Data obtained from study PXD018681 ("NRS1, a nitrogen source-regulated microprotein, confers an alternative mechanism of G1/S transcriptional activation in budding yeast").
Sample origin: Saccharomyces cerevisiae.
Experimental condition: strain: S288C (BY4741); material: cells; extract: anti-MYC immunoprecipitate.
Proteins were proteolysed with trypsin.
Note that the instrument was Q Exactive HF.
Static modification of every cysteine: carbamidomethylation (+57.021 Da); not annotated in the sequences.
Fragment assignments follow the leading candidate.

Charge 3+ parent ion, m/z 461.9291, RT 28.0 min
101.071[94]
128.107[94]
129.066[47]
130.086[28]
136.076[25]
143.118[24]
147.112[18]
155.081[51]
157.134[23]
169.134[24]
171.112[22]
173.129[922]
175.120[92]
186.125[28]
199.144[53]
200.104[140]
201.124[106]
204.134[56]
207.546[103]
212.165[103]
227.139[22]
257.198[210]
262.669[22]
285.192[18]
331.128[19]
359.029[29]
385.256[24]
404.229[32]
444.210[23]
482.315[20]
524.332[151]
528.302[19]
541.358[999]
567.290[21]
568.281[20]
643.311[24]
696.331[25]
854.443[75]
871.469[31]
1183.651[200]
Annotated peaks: 101.071 -> internal GA-28, 129.066 -> internal GA, 173.129 -> a2, 175.120 -> y1, 200.104 -> internal GAA, 201.124 -> b2, 262.669 -> y4-17(2+), 444.210 -> internal LTND, 524.332 -> y4-17, 528.302 -> y9(2+), 541.358 -> y4, 854.443 -> y7-17, 871.469 -> y7, 1183.651 -> y11
Peptide: TVGAALTNDPRIR (strong)
Modifications: none; Formula: C58H102N20O19; Calculated monoisotopic mass: 1382.7630 Da; Explained intensity: 72%; Species: Saccharomyces cerevisiae; Observed mass: 1382.765 Da; Order taken from the database: T1-V2, G3-A4, A5-L6, T7-D9, P10-I12